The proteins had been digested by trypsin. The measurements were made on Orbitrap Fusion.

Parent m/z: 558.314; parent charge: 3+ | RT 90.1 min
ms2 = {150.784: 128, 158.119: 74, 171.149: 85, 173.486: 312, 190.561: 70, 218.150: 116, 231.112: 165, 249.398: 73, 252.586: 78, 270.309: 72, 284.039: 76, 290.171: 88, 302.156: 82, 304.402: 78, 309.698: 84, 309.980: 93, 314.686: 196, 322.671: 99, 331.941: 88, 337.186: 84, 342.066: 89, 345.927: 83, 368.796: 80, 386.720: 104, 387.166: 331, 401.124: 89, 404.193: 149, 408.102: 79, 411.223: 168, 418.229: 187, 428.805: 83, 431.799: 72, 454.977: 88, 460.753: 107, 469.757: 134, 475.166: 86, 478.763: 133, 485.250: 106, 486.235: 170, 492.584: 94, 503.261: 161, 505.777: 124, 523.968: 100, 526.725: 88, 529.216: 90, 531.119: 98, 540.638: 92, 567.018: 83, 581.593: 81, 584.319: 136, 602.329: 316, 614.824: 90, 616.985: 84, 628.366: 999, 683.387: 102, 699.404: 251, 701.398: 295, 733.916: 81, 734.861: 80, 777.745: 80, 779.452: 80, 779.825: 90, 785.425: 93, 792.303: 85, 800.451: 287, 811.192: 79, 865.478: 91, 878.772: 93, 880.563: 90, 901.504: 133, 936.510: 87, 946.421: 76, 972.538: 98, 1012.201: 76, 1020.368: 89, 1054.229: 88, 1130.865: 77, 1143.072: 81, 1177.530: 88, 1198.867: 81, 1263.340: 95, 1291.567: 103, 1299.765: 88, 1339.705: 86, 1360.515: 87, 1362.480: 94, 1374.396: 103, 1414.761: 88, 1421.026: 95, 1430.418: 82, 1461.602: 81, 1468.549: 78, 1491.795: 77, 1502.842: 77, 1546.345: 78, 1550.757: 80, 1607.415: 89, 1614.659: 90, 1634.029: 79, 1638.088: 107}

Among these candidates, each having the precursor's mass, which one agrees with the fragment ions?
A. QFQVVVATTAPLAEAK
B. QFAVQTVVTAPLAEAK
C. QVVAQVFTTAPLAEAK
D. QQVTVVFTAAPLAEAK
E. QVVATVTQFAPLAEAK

Chosen: A (QFQVVVATTAPLAEAK). Compare the matched b and y ions: 12 for A, 6 for B, 7 for C, 5 for D and 5 for E.

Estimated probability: 0.99
Interpreted peaks:
- y6, 628.366
- b3-NH3, 387.166
- b5, 602.329
- b6, 701.398
- y8, 800.451
- y7, 699.404
- y6 2+, 314.686
- y4, 418.229
- b4-NH3, 486.235
- internal PLAE, 411.223
- b4, 503.261
- b3, 404.193
- b5-H2O, 584.319
- y9, 901.504
- y2, 218.150
- b4-H2O, 485.250
- b6-H2O, 683.387
- y10, 972.538